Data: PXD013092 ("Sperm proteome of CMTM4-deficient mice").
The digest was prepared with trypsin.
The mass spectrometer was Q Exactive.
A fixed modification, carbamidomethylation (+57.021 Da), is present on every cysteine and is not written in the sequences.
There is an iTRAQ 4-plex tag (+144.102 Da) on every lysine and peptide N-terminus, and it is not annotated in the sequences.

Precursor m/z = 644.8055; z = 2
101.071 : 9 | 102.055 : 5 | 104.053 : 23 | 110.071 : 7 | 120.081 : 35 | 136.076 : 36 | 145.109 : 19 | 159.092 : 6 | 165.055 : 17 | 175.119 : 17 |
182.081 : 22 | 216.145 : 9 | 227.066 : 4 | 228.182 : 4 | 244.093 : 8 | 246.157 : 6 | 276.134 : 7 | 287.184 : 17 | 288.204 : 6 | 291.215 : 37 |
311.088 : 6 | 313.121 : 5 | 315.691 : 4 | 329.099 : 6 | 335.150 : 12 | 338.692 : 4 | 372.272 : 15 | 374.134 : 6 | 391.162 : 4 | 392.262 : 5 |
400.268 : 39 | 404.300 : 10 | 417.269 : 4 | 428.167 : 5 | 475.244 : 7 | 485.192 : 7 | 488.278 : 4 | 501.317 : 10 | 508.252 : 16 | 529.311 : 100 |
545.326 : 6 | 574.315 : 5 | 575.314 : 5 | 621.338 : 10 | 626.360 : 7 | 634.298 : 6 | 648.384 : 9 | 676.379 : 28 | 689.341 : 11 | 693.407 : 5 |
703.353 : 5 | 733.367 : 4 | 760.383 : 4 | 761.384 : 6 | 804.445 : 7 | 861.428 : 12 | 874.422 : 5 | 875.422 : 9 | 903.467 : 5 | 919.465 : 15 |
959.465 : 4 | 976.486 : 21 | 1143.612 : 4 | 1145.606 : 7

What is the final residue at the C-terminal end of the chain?
Y, tyrosine.

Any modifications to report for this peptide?
No, nothing to report.

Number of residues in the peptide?
10 residues in total.

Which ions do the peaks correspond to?
182.08 = y1 +Y, 313.12 = y2 +M, 216.15 = b1 +A, 287.18 = b2 +A, 400.27 = b3 +L, 529.31 = b4 +E, 676.38 = b5 +F, 804.45 = b6 +Q, 919.47 = b7 +D, 976.49 = b8 +G, 959.47 = b8-NH3, 372.27 = a3, 501.32 = a4, 648.38 = a5, 244.09 = internal QD, 276.13 = internal FQ, 391.16 = internal FQD, 101.07 = immonium Q, 102.06 = immonium E, 104.05 = immonium M, 120.08 = immonium F, 136.08 = immonium Y, 145.11 = intact tag

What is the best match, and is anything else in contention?
AALEFQDGMY
Confidence in the match: 0.99

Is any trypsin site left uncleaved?
No site was missed.

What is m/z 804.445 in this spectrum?
m/z: 804.445 | Ion: b6 | Description: the first 6 residues (AALEFQ), charge 1+

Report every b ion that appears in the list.
b1, b2, b3, b4, b5, b6, b7 and b8.